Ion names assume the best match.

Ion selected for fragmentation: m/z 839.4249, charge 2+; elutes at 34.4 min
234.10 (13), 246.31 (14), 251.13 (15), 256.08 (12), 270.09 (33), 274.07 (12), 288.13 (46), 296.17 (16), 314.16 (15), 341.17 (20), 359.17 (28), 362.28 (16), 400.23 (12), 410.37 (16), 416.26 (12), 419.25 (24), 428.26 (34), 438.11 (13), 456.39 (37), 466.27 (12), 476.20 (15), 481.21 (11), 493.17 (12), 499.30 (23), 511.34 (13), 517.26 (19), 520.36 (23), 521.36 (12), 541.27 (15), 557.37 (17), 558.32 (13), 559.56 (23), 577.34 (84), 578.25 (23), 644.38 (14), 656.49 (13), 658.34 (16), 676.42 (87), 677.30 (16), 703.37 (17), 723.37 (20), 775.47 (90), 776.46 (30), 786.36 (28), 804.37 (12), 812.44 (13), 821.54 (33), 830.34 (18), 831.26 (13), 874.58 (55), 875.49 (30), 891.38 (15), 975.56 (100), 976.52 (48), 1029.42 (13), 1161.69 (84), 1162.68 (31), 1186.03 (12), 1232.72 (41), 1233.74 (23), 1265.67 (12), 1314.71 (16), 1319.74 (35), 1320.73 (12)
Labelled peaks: y4 362.28; y5 419.25; y6 520.36; y7 577.34; y8 676.42; y9 775.47; y10 874.58; y11 975.56; y12 1161.69; y13 1232.72; y14 1319.74; b3 288.13; b4 359.17; b6 517.26; b7 703.37; b8 804.37; b3-H2O 270.09; b4-H2O 341.17; b5-H2O 428.26; b6-H2O 499.30; b8-H2O 786.36; prec-H2O 2+ 830.34; y7 iso1 578.25; y8 iso1 677.30; y9 iso1 776.46; y10 iso1 875.49; y11 iso1 976.52; y12 iso1 1162.68; y13 iso1 1233.74; y14 iso1 1320.73
Assignment: ATDASAWTVVVGTGGTGK [high]
Mods: none
Precursor mass error: -1.0 ppm

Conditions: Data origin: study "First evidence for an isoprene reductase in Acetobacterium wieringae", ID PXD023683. Sample conditions: organism: enrichment culture (Acetobacterium wieringae and Comamonas sp.); material: cells; medium: H2/bicarbonate minimal medium; treatment: no isoprene; time: 10 days. Cleavage enzyme: trypsin. Instrument: Orbitrap Fusion Lumos (fragmentation by HCD). MS2 resolution: low (0.5 m/z tolerance).